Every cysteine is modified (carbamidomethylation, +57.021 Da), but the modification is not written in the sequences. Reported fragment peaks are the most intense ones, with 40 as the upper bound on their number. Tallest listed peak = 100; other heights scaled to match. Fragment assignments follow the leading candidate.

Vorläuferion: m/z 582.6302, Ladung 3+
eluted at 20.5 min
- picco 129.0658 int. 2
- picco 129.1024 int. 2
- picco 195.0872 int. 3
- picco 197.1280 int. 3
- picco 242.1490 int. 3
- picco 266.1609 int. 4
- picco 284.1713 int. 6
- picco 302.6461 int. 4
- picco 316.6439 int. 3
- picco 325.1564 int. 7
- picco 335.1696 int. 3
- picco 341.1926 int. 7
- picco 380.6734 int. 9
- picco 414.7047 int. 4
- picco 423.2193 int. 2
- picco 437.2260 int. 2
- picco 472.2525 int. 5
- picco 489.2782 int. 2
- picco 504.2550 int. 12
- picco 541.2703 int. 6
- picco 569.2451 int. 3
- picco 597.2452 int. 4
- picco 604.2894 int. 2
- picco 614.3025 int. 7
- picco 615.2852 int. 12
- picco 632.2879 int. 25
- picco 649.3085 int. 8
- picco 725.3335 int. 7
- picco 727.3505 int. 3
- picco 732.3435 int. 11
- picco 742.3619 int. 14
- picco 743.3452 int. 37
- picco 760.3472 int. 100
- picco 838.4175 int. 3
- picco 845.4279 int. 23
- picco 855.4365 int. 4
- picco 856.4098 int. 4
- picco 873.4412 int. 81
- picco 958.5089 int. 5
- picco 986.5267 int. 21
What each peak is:
284.1713,y2
341.1926,y3
504.2550,y4
437.2260,y7^2
472.2525,b4
632.2879,b5
316.6439,b5^2
760.3472,b6
380.6734,b6^2
873.4412,b7
986.5267,b8
129.1024,y1-H2O
266.1609,y2-H2O
615.2852,y5-NH3
743.3452,y6-NH3
856.4098,b7-NH3
604.2894,a5
732.3435,a6
845.4279,a7
958.5089,a8
195.0872,int. GH
242.1490,int. QI
Top candidate: IRDSCQIIQQYGHK
Probability: 99%
Mods: only the fixed ones; Precursor mass error: +0.5 ppm; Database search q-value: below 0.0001; From protein: HPt domain-containing protein (SMACR_06235, A0A8S8ZMH7); Position in protein: 97-110

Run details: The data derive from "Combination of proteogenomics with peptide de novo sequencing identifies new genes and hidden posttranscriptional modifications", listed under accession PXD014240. The sample derives from Sordaria macrospora. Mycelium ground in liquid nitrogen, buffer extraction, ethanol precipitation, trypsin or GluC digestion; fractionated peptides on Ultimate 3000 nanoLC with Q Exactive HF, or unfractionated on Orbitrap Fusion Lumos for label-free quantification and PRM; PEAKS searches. Sample conditions: strain: R19027 (wild type); genotype: wild type; genome: PRJNA391581; material: mycelium; time: 7 days; medium: BMM liquid medium; method: trypsin digestion, pH 8. Cleaved with trypsin.